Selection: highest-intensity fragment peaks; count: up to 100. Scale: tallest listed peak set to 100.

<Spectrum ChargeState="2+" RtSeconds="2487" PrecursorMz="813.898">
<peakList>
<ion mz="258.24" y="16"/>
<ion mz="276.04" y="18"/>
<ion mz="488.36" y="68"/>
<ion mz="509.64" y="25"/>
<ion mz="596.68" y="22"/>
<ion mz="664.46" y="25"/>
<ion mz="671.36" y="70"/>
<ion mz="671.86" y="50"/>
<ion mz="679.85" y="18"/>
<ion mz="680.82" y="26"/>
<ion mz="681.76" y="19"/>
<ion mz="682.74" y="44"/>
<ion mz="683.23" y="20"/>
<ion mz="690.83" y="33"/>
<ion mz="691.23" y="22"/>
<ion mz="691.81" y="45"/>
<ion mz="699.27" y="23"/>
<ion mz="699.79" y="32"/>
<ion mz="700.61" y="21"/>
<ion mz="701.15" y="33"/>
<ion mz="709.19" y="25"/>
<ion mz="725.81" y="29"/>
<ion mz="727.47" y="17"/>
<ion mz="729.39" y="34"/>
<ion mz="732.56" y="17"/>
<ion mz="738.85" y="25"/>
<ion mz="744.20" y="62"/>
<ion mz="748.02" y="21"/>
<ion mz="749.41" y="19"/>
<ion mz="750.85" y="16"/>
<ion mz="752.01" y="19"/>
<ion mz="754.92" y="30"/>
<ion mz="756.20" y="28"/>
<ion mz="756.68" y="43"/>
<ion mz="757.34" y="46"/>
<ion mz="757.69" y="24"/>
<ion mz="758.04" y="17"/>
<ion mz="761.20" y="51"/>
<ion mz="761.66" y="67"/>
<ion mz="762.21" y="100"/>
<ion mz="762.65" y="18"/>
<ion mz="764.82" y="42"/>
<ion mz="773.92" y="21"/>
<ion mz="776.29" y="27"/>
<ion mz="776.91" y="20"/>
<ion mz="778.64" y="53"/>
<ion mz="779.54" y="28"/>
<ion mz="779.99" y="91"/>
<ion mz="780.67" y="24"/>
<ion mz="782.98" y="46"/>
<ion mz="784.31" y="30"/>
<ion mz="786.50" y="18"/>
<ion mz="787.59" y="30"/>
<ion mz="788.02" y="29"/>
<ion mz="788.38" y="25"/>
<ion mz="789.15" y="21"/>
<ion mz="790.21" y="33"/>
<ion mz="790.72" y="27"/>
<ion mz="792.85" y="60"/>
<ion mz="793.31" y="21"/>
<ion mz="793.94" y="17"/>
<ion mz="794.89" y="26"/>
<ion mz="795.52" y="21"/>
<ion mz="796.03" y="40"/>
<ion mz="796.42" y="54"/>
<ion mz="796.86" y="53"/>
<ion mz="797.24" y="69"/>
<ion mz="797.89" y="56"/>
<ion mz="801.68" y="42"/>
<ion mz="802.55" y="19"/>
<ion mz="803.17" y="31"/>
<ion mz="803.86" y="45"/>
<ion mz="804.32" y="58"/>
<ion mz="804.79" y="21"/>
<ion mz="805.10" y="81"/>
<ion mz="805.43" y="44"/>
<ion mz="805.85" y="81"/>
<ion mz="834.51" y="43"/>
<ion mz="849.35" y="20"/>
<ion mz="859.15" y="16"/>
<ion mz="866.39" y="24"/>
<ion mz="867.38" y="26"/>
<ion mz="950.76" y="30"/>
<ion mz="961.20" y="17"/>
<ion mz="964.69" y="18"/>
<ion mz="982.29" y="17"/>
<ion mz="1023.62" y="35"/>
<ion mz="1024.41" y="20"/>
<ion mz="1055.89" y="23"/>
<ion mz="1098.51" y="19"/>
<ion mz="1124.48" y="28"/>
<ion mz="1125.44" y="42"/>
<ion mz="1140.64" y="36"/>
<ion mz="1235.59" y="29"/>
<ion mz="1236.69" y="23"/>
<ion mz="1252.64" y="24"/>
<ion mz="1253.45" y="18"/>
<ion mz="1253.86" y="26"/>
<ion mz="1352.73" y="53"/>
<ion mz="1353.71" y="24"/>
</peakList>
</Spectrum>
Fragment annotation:
y2-H2O	258.24
y4	488.36
y11^2	690.83
y6	761.66
precursor-H2O^2	805.10
b7	866.39
y8	1023.62
y9	1124.48
y10-NH3	1235.59
y10	1252.64
y10 isotope	1253.45
Proposed peptides:
1. VFKQTFDC[+57.0215]LPDEK 0.99
Intensity explained: 13%
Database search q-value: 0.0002
Precursor neutral mass: 1625.781 Da
Residues whose order the peaks leave open: V1-F2, F6-D7, C8-L9, P10-K13

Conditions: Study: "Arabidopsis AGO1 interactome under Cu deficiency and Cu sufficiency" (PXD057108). Derived from Arabidopsis thaliana. Conditions of this sample: strain: Col-0; material: seedlings; time: 12 days growth; extract: Strep-Tactin affinity purification of TST-AGO1 complexes. Digestion enzyme: trypsin. Instrument and fragmentation method: Orbitrap Fusion, CID. Low-resolution MS/MS; allow 0.5 m/z on fragment masses.